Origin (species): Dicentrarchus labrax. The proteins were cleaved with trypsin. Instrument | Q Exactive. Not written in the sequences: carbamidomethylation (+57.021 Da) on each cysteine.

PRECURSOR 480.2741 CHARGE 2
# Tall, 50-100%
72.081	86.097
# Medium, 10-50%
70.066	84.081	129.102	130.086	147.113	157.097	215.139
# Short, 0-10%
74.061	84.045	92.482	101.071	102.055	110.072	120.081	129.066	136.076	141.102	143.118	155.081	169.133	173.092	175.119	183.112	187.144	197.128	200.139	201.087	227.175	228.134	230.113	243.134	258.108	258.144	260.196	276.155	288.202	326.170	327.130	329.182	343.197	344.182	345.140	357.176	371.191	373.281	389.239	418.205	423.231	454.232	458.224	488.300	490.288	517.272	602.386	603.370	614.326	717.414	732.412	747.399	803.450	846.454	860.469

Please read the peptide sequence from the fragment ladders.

The precursor sits at m/z 480.2741 with charge 2+, so the neutral mass is 958.534 Da.

We read the y series from the C-terminus, starting from water plus a proton (19.018):
y1 147.113: +128.095 = K
y2 276.155: +129.042 = E
y3 389.239: +113.084 = L/I
y4 490.288: +101.049 = T
y5 603.370: +113.082 = L/I
y6 732.412: +129.042 = E
y7 803.450: +71.038 = A
y8 860.469: +57.019 = G
Remaining mass between the last y ion and MH+: 99.07 = V

Series: b; read from: N-terminus; start: a proton (1.007):
b? 157.097: +156.090 = tentatively R, or G + V, order unknown
b? 228.134: +71.037 = A
b? 357.176: +129.042 = E

The matched peptide reads VGAEITLEK and has a calculated mass of 958.534 Da. The steps do not tell L from I, so the letters chosen there are not shown by the ladders.

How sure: near certain, 99%
Peaks accounted for: 72.08: immonium V, 74.06: immonium T, 84.05: immonium E-H2O, 84.08: immonium K-NH3, 86.10: immonium L/I, 101.07: GA-CO internal, 102.06: immonium E, 129.07: GA internal, 129.10: a2, 130.09: y1-NH3, 147.11: y1, 157.10: b2, 173.09: AE-CO internal, 187.14: IT-CO internal, 197.13: IT-H2O internal, 200.14: a3, 201.09: AE internal, 215.14: IT internal, 228.13: b3, 243.13: EI internal, 258.11: GAE internal, 258.14: y2-H2O, 276.16: y2, 326.17: EIT-H2O internal, 329.18: a4, 344.18: EIT internal, 357.18: b4, 371.19: GAEI internal, 389.24: y3, 490.29: y4, 603.37: y5, 732.41: y6, 803.45: y7, 860.47: y8